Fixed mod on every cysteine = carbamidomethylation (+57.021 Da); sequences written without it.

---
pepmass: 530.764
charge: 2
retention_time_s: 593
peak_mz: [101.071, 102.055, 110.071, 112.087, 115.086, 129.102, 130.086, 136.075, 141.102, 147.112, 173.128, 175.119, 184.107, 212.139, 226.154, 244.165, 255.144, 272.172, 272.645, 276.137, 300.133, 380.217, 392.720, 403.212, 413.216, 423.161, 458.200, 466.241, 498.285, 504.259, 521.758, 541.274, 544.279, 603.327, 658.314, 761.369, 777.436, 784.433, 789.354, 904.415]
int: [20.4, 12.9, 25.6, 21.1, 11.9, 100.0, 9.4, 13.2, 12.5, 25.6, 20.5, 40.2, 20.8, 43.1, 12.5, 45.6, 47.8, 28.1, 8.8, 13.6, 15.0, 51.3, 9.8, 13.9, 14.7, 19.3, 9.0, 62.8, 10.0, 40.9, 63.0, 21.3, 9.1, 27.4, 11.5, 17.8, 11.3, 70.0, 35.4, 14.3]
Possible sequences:
#1 EGDRVTMPR 99%
Modifications: none; Calculated mass: 1059.5131 Da; Share of listed intensity explained: 44%; Neutral mass: 1059.513 Da
Peak identities:
102.055	a1
112.087	R-17 immonium
175.119	y1
255.144	y2-17
272.172	y2
380.217	y6(2+)
403.212	y3
458.200	b4
466.241	y8(2+)
504.259	y4
521.758	precursor-18(2+)
603.327	y5
658.314	b6
789.354	b7

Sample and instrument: Digestion was done with trypsin. Instrument for these spectra: Orbitrap Exploris 480.